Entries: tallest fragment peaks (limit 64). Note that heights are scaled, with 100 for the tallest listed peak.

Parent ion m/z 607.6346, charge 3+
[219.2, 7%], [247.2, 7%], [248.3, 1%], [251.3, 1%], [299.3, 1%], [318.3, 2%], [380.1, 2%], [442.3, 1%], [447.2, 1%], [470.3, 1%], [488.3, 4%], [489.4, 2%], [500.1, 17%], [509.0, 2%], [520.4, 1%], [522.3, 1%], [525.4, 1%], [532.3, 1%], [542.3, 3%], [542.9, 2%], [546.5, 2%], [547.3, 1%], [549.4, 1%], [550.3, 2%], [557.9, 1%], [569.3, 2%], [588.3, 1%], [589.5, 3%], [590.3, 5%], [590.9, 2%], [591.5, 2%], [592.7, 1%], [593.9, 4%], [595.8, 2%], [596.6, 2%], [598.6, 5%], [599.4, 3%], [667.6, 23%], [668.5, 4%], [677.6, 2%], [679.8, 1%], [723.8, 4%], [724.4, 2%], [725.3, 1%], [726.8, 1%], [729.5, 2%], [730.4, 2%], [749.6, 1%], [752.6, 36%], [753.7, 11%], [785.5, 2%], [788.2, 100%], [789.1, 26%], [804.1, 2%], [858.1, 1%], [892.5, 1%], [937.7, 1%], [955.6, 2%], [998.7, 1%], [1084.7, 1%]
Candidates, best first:
  DMAGLLHPYDAYDLVK (99%)
Elemental formula: C83H125N19O25S
Calculated mass: 1819.8815 Da
Explained intensity: 62%
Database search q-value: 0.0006
Neutral mass: 1819.882 Da
Marked peaks: 788.2: y14²⁺ | 752.6: y13²⁺ | 667.6: y11²⁺ | 500.1: b9²⁺ | 247.2: b2 | 219.2: a2 | 723.8: y12²⁺ | 488.3: b5 | 542.3: y9²⁺

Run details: The study covers Bathymodiolus thermophilus and Bathymodiolus azoricus. Experimental condition: material: gill tissue. Protease for the digest: trypsin. MS2 resolution: low (0.5 m/z tolerance).